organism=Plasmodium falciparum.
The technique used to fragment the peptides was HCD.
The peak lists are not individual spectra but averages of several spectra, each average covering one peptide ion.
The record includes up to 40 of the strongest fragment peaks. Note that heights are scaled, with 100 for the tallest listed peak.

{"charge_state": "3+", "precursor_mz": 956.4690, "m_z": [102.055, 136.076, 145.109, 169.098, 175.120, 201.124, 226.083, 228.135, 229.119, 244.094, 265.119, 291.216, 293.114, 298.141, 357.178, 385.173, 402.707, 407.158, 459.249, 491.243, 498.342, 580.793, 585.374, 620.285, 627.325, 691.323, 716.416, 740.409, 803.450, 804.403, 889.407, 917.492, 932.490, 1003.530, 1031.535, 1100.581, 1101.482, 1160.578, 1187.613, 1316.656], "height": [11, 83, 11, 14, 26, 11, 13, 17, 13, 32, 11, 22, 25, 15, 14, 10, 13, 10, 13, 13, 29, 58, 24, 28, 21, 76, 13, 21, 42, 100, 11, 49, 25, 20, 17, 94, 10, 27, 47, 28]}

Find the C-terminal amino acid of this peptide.
R, arginine.

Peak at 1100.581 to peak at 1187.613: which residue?
The gap equals 87.032 and corresponds to serine (S), which has a residue mass of 87.032.

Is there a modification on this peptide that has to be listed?
Affirmative: an iTRAQ 4-plex tag on the N-terminus and oxidation on M1.

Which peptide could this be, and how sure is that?
[iTRAQ4plex]-M[Oxidation]AQEALLNEYEVESPAESMSPILR - 99%

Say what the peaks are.
immonium E = 102.055, immonium Y = 136.076, tag ion = 145.109, int PA = 169.098, y1 = 175.120, int EV-CO = 201.124, int NE-H2O = 226.083, int LN = 228.135, int EV = 229.119, int NE = 244.094, int EY-CO = 265.119, int EY = 293.114, int PAE = 298.141, int LNE = 357.178, int ESPA = 385.173, int NEY = 407.158, b3 = 491.243, y4 = 498.342, y5 = 585.374, b4 = 620.285, b5-CH4SO = 627.325, b5 = 691.323, y6 = 716.416, b6-CH4SO = 740.409, y7 = 803.450, b6 = 804.403, b7 = 917.492, y8 = 932.490, y9 = 1003.530, b8 = 1031.535, y10 = 1100.581, b9 = 1160.578, y11 = 1187.613, y12 = 1316.656

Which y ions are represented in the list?
y1, y4, y5, y6, y7, y8, y9, y10, y11 and y12.